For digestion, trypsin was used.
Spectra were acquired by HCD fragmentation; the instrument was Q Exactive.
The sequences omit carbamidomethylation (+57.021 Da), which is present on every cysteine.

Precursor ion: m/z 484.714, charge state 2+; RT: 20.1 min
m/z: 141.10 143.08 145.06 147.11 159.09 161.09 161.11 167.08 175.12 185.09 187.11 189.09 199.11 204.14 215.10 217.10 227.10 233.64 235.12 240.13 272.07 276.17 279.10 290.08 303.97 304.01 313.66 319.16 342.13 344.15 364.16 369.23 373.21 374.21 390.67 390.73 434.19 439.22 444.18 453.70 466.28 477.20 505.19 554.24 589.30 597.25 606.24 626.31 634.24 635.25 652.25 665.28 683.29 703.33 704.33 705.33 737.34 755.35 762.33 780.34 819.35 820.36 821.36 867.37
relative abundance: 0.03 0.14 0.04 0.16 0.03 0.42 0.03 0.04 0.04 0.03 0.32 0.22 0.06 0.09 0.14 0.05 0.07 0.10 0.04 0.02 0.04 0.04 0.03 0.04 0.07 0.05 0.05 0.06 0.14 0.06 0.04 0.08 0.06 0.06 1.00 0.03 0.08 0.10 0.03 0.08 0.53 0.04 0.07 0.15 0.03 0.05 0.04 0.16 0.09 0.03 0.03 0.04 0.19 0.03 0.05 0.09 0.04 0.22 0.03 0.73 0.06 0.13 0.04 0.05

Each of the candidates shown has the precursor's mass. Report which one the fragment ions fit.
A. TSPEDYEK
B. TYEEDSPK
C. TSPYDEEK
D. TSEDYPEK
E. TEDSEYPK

A, namely TSPEDYEK.

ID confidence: firm, 99%
Fragment ions:
ion	m/z
y1	147.11
a2	161.09
internal SP-H2O	167.08
internal SP	185.09
b2	189.09
internal PE-CO	199.11
internal PE	227.10
internal DY	279.10
internal PED	342.13
y6^2	390.67
y7^2	434.19
y3	439.22
internal PEDY	505.19
y4	554.24
internal PEDYE	634.24
y5-H2O	665.28
y5	683.29
y6-H2O	762.33
y6	780.34
y7	867.37
Further peaks fit a co-eluting peptide: DVECPPPR, charge 2, m/z 485.23; its peaks: y1 175.12, b2 215.10, b3 344.15, y3 369.23, y4 466.28, y5 626.31, y6 755.35